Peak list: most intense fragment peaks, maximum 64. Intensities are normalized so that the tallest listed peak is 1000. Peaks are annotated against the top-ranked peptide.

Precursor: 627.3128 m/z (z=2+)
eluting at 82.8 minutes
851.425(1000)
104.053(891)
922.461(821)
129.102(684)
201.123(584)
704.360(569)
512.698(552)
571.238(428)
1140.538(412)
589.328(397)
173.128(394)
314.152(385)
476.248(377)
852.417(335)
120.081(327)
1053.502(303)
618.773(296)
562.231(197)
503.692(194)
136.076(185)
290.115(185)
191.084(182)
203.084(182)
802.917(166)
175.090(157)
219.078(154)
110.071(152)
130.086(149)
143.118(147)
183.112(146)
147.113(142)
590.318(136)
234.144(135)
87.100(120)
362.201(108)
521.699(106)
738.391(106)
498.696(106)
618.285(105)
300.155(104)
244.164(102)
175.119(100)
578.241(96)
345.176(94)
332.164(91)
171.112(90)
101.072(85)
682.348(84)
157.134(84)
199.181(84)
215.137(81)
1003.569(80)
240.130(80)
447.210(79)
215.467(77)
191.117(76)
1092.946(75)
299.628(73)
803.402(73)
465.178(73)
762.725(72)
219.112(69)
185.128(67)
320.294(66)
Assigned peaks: y1 +K (147.113), y2 +S (234.144), y3 +Q (362.201), y4 +N (476.248), y5 +I (589.328), y6 +D (704.360), y7 +F (851.425), y8 +A (922.461), y9 +M (1053.502), y10 +S (1140.538), b2 +IS (201.123), b3 +M (332.164), y1-H2O (129.102), y1-NH3 (130.086), y3-NH3 (345.176), b2-H2O (183.112), b3-H2O (314.152), a2 (173.128), MA-CO internal (175.090), SM-CO internal (191.084), AF-CO internal (191.117), MA internal (203.084), SM internal (219.078), AF internal (219.112), SMA internal (290.115), MAFD internal (465.178), Q immonium (101.072), M immonium (104.053), F immonium (120.081)
Likeliest peptide: ISMAFDINQSK (0.99)
Theoretical neutral mass: 1252.6122 Da; Protein match: Redox-sensing transcriptional repressor Rex (rex, A0ABM5LTB1); Protein's organism: Bacillus atrophaeus

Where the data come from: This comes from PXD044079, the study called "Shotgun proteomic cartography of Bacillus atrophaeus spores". The biological source of the sample is Bacillus atrophaeus ATCC 9372. Sample details: strain: ATCC 9372; material: spores; extract: SDS-PAGE single band, trypsin digest. The digestion used trypsin. The mass spectrometer was Q Exactive HF.